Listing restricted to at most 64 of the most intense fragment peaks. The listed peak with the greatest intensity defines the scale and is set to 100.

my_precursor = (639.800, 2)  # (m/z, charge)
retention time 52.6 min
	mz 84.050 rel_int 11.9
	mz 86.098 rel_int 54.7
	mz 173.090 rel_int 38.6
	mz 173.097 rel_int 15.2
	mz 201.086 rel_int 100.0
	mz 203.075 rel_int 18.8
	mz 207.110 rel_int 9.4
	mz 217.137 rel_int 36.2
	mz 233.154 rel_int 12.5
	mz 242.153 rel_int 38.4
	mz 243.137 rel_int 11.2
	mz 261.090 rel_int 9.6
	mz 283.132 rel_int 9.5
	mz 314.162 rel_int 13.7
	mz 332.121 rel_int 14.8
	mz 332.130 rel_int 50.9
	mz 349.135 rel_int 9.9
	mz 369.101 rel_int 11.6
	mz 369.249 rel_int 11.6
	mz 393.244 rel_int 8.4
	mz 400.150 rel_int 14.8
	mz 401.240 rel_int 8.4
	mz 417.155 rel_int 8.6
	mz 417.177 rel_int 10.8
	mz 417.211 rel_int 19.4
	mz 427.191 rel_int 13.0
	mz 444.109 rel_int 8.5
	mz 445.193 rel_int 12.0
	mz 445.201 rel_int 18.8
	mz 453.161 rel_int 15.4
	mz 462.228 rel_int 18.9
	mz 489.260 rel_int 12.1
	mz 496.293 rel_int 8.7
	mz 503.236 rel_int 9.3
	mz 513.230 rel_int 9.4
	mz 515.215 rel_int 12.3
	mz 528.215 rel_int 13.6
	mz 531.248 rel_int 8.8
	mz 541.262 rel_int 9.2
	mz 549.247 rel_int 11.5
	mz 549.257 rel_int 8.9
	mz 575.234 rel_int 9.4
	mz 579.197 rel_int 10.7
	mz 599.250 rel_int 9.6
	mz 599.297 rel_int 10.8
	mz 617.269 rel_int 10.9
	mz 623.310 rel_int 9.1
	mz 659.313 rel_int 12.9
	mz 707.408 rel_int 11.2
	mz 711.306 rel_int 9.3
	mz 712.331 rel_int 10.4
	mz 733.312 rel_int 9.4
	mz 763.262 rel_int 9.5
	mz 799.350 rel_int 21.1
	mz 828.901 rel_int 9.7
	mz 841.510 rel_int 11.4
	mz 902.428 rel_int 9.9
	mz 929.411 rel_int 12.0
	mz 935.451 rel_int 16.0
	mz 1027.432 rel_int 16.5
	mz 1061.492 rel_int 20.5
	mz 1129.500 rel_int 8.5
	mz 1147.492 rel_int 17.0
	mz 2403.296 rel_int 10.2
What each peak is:
462.228	y4
549.247	y5 +S
201.086	b2 +AE
332.130	b3 +M
617.269	b6 +LGD
1147.492	b11
242.153	y2-H2O
243.137	y2-NH3
445.193	y4-NH3
531.248	y5-H2O
1061.492	y10-NH3
599.250	b6-H2O
712.331	b7-H2O
799.350	b8-H2O
1129.500	b11-H2O
173.090	a2
86.098	imm L/I
Proposed sequence: AEMLGDLSDSQL
Confidence in the match: secure, 99%
Molecular formula: C52H87N13O22S
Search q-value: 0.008
Protein: Eukaryotic translation initiation factor 3 subunit K (EIF3K, Q9UBQ5)
Location: 159-170
Taxon: Homo sapiens
Observed mass: 1277.585 Da
Stretches of unproven order: A1-E2, L4-D6, D9-Q11

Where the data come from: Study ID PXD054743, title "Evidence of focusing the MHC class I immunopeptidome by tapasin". The sample originates from Homo sapiens. Sample details: strain: LCL 721.220; material: B-lymphoblast cell line; genotype: HLA-B*44:05 with tapasin; extract: MHC class I immunoaffinity purified peptides, acid eluted; fraction: 1. Keep in mind that nobody digested this sample with a protease before measuring it. The data come from TripleTOF 5600.